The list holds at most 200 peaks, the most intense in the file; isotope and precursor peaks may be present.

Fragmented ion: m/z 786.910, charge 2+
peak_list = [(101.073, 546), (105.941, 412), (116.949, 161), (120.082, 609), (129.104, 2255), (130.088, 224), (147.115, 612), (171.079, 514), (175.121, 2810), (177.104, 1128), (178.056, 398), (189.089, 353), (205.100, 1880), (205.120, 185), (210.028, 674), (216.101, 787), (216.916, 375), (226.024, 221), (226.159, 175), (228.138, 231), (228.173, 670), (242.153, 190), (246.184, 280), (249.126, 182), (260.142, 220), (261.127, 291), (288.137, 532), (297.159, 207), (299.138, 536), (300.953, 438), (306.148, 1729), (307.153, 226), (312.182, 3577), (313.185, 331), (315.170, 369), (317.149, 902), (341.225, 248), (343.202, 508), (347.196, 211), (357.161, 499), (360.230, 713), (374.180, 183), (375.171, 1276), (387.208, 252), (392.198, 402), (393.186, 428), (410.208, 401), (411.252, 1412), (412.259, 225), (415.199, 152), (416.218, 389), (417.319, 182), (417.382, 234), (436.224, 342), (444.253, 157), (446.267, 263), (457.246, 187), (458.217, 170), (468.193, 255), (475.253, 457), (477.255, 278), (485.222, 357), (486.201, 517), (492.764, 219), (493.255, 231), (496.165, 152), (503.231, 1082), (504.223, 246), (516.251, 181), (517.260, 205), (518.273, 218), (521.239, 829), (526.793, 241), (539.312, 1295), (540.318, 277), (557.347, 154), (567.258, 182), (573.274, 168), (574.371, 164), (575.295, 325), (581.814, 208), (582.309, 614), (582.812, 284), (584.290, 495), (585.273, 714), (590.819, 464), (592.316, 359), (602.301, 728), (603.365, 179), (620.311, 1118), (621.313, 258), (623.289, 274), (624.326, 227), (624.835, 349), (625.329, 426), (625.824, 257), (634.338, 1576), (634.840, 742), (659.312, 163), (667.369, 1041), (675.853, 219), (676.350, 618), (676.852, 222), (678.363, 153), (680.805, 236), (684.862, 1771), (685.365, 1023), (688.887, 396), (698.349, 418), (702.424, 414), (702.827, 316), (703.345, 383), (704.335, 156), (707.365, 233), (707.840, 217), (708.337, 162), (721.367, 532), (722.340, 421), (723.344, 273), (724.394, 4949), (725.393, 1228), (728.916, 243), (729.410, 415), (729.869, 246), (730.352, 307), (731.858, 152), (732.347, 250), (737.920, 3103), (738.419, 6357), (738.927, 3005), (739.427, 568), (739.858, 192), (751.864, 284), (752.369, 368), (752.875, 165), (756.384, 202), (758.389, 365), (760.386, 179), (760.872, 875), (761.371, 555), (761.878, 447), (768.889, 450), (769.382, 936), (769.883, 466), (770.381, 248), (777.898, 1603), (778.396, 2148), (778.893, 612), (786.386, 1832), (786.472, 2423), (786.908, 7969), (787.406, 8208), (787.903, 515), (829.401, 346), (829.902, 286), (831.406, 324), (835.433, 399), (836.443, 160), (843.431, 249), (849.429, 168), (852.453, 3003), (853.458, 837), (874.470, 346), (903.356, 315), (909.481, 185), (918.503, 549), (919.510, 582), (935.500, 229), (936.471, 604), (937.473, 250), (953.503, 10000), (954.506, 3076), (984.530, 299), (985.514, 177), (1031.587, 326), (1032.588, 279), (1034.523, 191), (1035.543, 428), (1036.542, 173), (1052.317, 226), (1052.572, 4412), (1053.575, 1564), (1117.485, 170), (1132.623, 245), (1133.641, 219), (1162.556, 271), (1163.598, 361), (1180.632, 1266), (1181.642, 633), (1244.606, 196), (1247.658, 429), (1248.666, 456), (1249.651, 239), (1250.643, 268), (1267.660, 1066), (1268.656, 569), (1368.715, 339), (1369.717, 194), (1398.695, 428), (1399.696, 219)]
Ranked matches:
1) GFTSQVTQGQQVHR [very high, 99%]
Chemical formula: C66H105N23O22
Theoretical neutral mass: 1571.7805 Da
Explained intensity: 65%
Bonds covered: 13 of 13
Order not shown by the fragments: none
Interpreted peaks: immonium Q (101.073), immonium F (120.082), internal-TS-H2O (171.079), y1 (175.121), a2 (177.104), internal-TS (189.089), b2 (205.100), internal-SQ (216.101), internal-QV (228.138), internal-FT (249.126), b3-H2O (288.137), internal-SQV-H2O (297.159), internal-TSQ-H2O (299.138), b3 (306.148), b3 13C (307.153), y2 (312.182), y2 13C (313.185), internal-SQV (315.170), internal-TSQ (317.149), b4-H2O (375.171), b4 (393.186), y3 (411.252), y3 13C (412.259), internal-TQGQ (415.199), internal-TSQV (416.218), internal-QVTQ (457.246), y8++ (477.255), internal-QQVH (493.255), b5-H2O (503.231), y9-NH3++ (518.273), b5 (521.239), y9++ (526.793), y4 (539.312), y4 13C (540.318), y10-H2O++ (581.814), y10-NH3++ (582.309), y10-NH3++ 13C (582.812), y10++ (590.819), a6 (592.316), b6-H2O (602.301), b6 (620.311), b6 13C (621.313), y11-H2O++ (625.329), y11++ (634.338), y11++ 13C (634.840), y5 (667.369), y12-H2O++ (675.853), y12-NH3++ (676.350), y12-NH3++ 13C (676.852), y12++ (684.862), y12++ 13C (685.365), b7-H2O (703.345), b7-NH3 (704.335), y6-NH3 (707.365), b7 (721.367), y6 (724.394), y6 13C (725.393), y13++ (758.389), prec-H2O++ (777.898), prec-NH3++ (778.396), prec-NH3++ 13C (778.893), prec++ (786.908), prec++ 13C (787.406), prec++ 13C2 (787.903), b8-H2O (831.406), y7-NH3 (835.433), y7-NH3 13C (836.443), y7 (852.453), y7 13C (853.458), y8-H2O (935.500), y8-NH3 (936.471), y8-NH3 13C (937.473), y8 (953.503), y8 13C (954.506), y9-NH3 (1035.543), y9-NH3 13C (1036.542), y9 (1052.572), y9 13C (1053.575), b11 (1162.556), y10-NH3 (1163.598), y10 (1180.632), y10 13C (1181.642), b12-NH3 (1244.606), y11-H2O (1249.651), y11-NH3 (1250.643), y11 (1267.660), y11 13C (1268.656), y12 (1368.715), y12 13C (1369.717), b13 (1398.695), b13 13C (1399.696)

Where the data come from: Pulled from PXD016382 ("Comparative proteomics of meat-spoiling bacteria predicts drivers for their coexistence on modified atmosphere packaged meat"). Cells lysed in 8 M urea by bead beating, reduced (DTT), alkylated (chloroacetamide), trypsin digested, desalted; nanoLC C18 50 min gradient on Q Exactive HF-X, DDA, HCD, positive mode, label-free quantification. Recorded for this sample: material: bacterial cells; medium: meat simulation medium; time: exponential growth phase. Proteins were proteolysed with trypsin. Acquired on Q Exactive HF-X with HCD.